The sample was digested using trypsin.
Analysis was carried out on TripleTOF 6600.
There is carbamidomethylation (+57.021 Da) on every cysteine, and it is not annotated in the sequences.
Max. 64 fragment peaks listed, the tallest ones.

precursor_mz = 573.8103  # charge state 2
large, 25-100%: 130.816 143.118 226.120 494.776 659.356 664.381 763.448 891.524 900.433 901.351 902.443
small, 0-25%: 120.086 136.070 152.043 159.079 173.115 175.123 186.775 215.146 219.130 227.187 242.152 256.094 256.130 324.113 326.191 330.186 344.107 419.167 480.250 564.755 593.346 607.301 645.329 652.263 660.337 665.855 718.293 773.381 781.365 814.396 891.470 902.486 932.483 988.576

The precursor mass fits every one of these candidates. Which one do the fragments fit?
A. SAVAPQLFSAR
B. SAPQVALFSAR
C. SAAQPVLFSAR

SAPQVALFSAR, option B. Count of matched b and y ions: 6 for A, 10 for B and 6 for C.

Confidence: high
Peak labels:
ion	m/z
y1	175.12
y4	480.25
y5	593.35
y6	664.38
y7	763.45
y8	891.52
y9	988.58
y9++	494.78
b2	159.08
b3	256.13